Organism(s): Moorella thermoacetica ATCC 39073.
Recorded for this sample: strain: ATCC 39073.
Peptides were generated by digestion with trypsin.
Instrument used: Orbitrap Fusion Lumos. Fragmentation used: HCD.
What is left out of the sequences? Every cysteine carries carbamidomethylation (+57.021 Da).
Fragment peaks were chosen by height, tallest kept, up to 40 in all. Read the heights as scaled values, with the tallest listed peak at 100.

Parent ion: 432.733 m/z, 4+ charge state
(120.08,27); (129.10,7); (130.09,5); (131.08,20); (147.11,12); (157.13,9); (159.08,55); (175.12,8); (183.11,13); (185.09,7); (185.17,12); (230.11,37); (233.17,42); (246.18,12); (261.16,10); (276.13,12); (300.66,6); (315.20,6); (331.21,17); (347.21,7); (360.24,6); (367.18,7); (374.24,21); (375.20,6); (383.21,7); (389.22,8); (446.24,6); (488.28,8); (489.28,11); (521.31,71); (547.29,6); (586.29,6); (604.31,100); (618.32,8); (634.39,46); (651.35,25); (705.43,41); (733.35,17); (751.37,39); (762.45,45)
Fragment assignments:
120.08 → immonium F
129.10 → y1-H2O+
130.09 → y1-NH3+
147.11 → y1+
300.66 → y5-H2O++
360.24 → y3+
367.18 → y6++
383.21 → b7-H2O++
489.28 → y4+
547.29 → b10-NH3++
618.32 → y5+
733.35 → y6+
ID: QVLTHGFLVDEEGRK [probable]
Formula: C76H122N22O24; Theoretical neutral mass: 1726.9002 Da; Share of listed intensity explained: 15%; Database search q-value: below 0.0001; Neutral mass: 1726.903 Da
Probably mixed in: TGAIFGAVK [z=2] - b2+ 159.08, b3+ 230.11, y2+ 246.18, y4+ 374.24, y5+ 521.31, y6+ 634.39, y7+ 705.43, y8+ 762.45